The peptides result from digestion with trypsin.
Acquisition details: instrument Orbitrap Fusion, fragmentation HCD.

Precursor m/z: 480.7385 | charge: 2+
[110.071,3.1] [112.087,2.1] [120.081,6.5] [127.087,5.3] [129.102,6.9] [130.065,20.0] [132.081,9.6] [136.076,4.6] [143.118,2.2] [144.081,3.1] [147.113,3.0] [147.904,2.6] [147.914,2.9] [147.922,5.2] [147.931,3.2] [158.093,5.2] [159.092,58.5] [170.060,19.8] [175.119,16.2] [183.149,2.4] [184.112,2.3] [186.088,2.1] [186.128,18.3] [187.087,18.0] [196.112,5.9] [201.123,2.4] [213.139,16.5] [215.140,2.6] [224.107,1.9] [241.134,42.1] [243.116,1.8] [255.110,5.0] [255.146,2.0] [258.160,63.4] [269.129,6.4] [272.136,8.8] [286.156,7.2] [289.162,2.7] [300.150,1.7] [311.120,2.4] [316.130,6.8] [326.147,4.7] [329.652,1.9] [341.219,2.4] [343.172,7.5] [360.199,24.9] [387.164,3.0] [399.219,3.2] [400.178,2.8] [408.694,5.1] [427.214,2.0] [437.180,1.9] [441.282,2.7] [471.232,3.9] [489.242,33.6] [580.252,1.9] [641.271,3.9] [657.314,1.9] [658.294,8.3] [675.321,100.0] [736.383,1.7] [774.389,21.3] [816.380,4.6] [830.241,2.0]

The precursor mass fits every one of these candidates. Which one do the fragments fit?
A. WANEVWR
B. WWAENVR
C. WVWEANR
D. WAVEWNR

C, that is, WVWEANR.

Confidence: almost certain
Matched peaks:
175.119	y1
289.162	y2
360.199	y3
489.242	y4
675.321	y5
774.389	y6
286.156	b2
158.093	y1-NH3
272.136	y2-NH3
343.172	y3-NH3
471.232	y4-H2O
657.314	y5-H2O
658.294	y5-NH3
329.652	y5-NH3++
258.160	a2
186.088	internal-AN
316.130	internal-WE
387.164	internal-WEA
112.087	immonium R-NH3
159.092	immonium W